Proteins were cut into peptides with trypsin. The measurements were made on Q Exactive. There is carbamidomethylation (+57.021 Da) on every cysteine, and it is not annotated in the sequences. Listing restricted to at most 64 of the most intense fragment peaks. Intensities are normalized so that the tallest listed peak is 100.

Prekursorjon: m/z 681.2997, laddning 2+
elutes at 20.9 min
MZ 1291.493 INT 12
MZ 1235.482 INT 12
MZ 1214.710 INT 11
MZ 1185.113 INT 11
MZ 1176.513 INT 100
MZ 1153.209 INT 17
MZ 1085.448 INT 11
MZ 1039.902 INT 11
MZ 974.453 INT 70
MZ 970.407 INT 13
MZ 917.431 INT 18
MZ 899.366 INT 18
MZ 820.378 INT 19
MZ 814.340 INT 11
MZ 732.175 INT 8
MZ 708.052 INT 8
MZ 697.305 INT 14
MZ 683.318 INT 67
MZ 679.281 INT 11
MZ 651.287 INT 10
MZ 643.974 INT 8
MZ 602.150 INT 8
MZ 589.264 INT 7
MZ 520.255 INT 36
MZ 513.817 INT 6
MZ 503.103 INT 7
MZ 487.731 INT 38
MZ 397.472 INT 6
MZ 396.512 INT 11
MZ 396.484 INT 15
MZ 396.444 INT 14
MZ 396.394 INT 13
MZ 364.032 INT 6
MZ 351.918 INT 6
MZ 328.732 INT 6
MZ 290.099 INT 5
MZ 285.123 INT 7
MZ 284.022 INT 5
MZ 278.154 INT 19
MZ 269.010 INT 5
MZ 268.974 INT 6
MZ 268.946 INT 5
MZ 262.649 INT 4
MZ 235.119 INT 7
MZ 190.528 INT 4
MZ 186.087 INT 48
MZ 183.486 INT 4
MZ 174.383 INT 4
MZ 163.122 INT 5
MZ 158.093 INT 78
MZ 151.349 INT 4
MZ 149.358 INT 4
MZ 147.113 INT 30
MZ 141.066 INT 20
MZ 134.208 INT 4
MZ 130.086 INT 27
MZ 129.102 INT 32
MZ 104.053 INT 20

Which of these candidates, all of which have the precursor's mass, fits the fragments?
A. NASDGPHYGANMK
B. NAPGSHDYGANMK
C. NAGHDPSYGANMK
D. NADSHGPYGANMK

NASDGPHYGANMK, candidate A. Matched ions (b and y): 13 for A, 9 for B, 9 for C and 11 for D.

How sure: 99%
Peak identities: y1+ (147.113); y2+ (278.154); y5+ (520.255); y6+ (683.318); y7+ (820.378); y8+ (917.431); y9+ (974.453); y9++ (487.731); y11+ (1176.513); b2+ (186.087); b7+ (679.281); b9+ (899.366); b10+ (970.407); y1-H2O+ (129.102); y1-NH3+ (130.086); a2+ (158.093); a7+ (651.287); internal PH (235.119); M immonium (104.053)